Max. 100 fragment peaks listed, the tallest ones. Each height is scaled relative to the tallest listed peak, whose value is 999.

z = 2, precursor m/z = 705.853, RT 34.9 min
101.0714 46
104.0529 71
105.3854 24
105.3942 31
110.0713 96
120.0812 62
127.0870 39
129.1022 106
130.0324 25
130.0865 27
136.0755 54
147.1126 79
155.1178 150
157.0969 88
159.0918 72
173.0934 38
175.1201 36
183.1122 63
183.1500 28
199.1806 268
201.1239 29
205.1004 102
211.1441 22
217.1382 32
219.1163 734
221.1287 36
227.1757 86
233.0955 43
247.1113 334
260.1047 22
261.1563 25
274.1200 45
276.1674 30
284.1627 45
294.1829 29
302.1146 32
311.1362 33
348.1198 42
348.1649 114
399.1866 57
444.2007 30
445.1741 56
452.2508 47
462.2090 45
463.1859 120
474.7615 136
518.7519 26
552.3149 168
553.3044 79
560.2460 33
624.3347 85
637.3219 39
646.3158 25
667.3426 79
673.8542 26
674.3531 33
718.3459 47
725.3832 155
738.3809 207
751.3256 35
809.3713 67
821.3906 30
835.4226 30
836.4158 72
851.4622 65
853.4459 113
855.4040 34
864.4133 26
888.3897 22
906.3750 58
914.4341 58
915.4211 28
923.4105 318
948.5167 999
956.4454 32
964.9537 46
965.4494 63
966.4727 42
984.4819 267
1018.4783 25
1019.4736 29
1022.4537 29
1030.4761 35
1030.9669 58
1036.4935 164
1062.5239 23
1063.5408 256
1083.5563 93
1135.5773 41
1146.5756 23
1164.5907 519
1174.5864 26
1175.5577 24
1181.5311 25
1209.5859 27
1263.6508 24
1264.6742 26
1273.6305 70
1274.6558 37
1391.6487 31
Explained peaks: 948.5167 = y8, 219.1163 = a2, 1164.5907 = y10, 247.1113 = b2, 1063.5408 = y9, 738.3809 = y6, 552.3149 = y4, 474.7615 = y8^2, 463.1859 = b4, 667.3426 = y5, 104.0529 = immonium M, 851.4622 = y7, 183.1122 = b2-64, 399.1866 = b4-64, 445.1741 = b4-18, 136.0755 = immonium Y, 284.1627 = b3-64, 175.1201 = y1, 674.3531 = precursor-64^2 13C, 276.1674 = y2, 1022.4537 = b9, 201.1239 = internal VT, 183.1500 = internal PI-28, 673.8542 = precursor-64^2, 1263.6508 = y11, 1146.5756 = y10-18, 211.1441 = internal PI
Best match: M(+15.99)VTDPIADYLTR (99%)
Matched intensity: 49% | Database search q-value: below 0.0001 | Protein: Small ribosomal subunit protein uS8 (rpsH, F0RF06) | Order not fixed by the main ion series: none

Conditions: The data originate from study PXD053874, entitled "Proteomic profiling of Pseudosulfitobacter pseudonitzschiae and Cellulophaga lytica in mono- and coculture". Species listed for the study: Cellulophaga lytica and Pseudosulfitobacter pseudonitzschiae. Sample conditions: material: cells from agar colonies; medium: RMAR agar (1.2% agar). Proteolysis was carried out with trypsin. Acquisition: HCD on Orbitrap Exploris 480.